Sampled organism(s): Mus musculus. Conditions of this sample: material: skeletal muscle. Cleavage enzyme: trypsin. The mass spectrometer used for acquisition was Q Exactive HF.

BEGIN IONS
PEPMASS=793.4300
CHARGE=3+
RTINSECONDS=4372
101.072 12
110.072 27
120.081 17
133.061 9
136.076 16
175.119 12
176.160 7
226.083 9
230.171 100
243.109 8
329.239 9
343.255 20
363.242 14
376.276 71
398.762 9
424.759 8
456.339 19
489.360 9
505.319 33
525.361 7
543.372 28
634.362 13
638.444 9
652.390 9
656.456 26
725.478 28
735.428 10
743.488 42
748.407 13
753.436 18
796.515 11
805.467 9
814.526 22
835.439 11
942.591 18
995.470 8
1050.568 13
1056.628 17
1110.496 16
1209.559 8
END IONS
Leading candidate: [TMT6plex]-LISLSAQNLVDC[Carbamidomethyl]SNEEK[TMT6plex] (prob. 0.99)
Modifications: a TMT 6/10/11-plex tag on the N-terminus, carbamidomethylation on C12 and a TMT 6/10/11-plex tag on K17
Mass error: +4.9 ppm
Cleavages seen: 16 of 16
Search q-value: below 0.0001
Protein: Cathepsin S (Ctss, O70370)
Residues: 167-183
Precursor neutral mass: 2377.268 Da
Explained peaks: 230.171 -> whole tag | 376.276 -> y1 | 743.488 -> b5 | 505.319 -> y2 | 725.478 -> b5-H2O | 543.372 -> b3 | 656.456 -> b4 | 814.526 -> b6 | 343.255 -> b1 | 456.339 -> b2 | 942.591 -> b7 | 1056.628 -> b8 | 1110.496 -> y7 | 748.407 -> y4 | 634.362 -> y3 | 101.072 -> imm(Q) | 835.439 -> y5 | 796.515 -> b6-H2O | 638.444 -> b4-H2O | 995.470 -> y6 | 1209.559 -> y8 | 243.109 -> int(QN) | 525.361 -> b3-H2O